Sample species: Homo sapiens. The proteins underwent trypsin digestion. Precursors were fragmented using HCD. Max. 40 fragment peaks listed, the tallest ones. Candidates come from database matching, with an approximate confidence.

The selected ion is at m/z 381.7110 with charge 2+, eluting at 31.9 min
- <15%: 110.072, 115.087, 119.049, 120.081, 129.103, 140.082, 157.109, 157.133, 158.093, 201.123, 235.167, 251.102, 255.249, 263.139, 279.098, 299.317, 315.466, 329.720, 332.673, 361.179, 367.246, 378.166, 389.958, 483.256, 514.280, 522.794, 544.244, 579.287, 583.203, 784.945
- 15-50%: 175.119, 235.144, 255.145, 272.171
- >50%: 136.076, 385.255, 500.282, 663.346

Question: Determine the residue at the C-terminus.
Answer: R = arginine.

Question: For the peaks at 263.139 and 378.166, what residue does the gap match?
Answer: Gap of 115.027 observed, consistent with residue mass 115.027 for aspartate (D).

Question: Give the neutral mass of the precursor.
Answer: In daltons, 761.407, from (m/z − 1.00728) × 2.

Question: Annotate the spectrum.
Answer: y1 +R (175.119), y2 +P (272.171), y3 +I (385.255), y4 +D (500.282), y5 +Y (663.346), b2 +VY (263.139), b3 +D (378.166), y1-H2O (157.109), y1-NH3 (158.093), y2-NH3 (255.145), y3-H2O (367.246), y4-NH3 (483.256), a2 (235.144), YD-CO internal (251.102), YD internal (279.098), immonium Y (136.076)

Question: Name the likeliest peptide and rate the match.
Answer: VYDIPR
Est. probability: 99%